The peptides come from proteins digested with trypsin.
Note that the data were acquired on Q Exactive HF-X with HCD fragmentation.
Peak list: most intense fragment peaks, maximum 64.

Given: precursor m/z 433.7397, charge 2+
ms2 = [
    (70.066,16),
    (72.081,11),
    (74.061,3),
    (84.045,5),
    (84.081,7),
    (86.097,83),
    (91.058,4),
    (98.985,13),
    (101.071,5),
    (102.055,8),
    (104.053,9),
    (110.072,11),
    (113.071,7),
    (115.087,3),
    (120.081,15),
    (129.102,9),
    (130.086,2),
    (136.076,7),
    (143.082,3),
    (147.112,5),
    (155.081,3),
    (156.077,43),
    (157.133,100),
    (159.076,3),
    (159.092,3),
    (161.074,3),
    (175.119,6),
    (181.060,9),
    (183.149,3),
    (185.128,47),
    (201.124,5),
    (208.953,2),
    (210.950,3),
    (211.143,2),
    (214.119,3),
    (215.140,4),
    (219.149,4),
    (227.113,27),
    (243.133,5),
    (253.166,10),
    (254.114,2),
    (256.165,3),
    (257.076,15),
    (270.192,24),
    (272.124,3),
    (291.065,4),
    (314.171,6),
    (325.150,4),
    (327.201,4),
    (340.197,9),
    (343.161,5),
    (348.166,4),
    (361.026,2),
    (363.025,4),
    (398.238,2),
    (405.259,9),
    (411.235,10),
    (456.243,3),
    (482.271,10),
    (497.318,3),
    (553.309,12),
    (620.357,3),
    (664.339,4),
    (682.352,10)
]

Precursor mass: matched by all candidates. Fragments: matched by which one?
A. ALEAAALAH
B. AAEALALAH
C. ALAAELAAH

A, ALEAAALAH.

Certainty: secure
Peaks accounted for: 157.133 -> a2 | 86.097 -> imm(L/I) | 185.128 -> b2 | 156.077 -> y1 | 227.113 -> y2 | 553.309 -> y6 | 110.072 -> imm(H) | 682.352 -> y7 | 411.235 -> y4 | 482.271 -> y5 | 340.197 -> y3 | 102.055 -> imm(E) | 314.171 -> b3 | 84.045 -> imm(E-H2O) | 243.133 -> int. LE | 343.161 -> int. EAAA | 664.339 -> y7-H2O | 215.140 -> int. LE-CO | 327.201 -> int. AAAL | 456.243 -> b5 | 214.119 -> int. AAA | 272.124 -> int. EAA | 256.165 -> int. AAL | 143.082 -> int. AA | 115.087 -> int. AA-CO | 254.114 -> int. EAA-H2O